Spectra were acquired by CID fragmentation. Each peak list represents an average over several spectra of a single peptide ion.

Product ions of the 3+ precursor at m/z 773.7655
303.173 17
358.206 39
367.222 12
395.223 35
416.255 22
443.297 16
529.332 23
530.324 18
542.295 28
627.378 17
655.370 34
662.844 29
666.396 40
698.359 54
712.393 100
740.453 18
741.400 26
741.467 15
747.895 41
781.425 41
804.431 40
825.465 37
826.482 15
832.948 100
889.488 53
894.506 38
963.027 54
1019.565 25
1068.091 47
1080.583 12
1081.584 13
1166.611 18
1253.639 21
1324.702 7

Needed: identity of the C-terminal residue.
Residue: arginine (R).

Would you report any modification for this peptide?
No, nothing to report.

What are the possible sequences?
PSPLFLGLVAASSGQLDHLLQR (99%)

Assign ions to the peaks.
{"y2": 303.173, "int. PLF": 358.206, "b4": 395.223, "y3": 416.255, "y4": 529.332, "b5": 542.295, "a6": 627.378, "b6": 655.370, "y12(2+)": 662.844, "y5": 666.396, "y13(2+)": 698.359, "b7": 712.393, "y21(3+)": 741.400, "y14(2+)": 747.895, "y6": 781.425, "y15(2+)": 804.431, "b8": 825.465, "b8+i": 826.482, "y16(2+)": 832.948, "y17(2+)": 889.488, "y7": 894.506, "y18(2+)": 963.027, "y19(2+)": 1019.565, "y20(2+)": 1068.091, "y10": 1166.611, "y11": 1253.639, "y12": 1324.702}